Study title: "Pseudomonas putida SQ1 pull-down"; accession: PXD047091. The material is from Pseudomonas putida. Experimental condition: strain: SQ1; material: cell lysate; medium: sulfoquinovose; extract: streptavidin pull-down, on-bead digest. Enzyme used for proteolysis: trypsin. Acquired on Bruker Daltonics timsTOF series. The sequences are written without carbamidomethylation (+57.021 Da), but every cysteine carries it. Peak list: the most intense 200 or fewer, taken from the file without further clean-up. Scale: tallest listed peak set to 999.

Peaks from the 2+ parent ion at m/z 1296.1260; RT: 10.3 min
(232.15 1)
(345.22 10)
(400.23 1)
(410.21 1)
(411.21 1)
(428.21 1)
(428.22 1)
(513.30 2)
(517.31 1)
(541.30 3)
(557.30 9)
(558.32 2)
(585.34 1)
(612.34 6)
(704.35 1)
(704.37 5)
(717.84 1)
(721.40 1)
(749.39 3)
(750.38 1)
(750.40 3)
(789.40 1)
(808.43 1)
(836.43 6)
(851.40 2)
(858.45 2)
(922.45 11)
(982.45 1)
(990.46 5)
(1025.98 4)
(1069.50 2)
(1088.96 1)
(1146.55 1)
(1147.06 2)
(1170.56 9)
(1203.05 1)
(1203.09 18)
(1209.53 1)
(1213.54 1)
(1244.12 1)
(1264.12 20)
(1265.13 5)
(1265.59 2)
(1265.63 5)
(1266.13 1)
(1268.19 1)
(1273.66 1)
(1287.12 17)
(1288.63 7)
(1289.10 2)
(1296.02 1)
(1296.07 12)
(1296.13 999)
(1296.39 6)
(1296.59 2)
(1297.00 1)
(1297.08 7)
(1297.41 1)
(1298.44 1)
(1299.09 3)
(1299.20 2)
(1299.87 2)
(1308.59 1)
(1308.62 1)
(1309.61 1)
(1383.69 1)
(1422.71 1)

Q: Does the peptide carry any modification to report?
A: Yes, the peptide bears oxidation on M18.

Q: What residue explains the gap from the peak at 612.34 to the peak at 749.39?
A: For a gap of 137.05, the match is histidine (H), with residue mass 137.06.

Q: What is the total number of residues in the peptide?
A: Residues: 24.

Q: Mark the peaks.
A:
y3 +IGR: 345.22
y5 +PD: 557.30
y6 +F: 704.37
y7 +M(+15.99): 851.40
y8 +A: 922.45
y9 +F: 1069.50
y10 +T: 1170.56
y17^2+: 990.46
y18^2+ +A: 1025.98
y21^2+ +GAL: 1146.55
y22^2+ +I: 1203.09
b5: 428.21
b6 +L: 541.30
b7 +A: 612.34
b8 +H: 749.39
b9 +S: 836.43
b12 +EED: 1209.53
b13 +V: 1308.59
y8-CH4SO: 858.45
b5-H2O: 410.21
a6: 513.30
a8: 721.40
a9: 808.43
precursor-CH4SO^2+: 1264.12
precursor-H2O^2+: 1287.12
precursor^2+: 1296.13
b8 isotope: 750.40

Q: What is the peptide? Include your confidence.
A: ADIGALAHSEEDVLTFAM(+15.99)FPDIGR 99%

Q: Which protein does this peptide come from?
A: Oxaloacetate decarboxylase subunit alpha (cfiA, A0A379KF64), residues 413 to 436 (other genes whose proteins hold it: 1).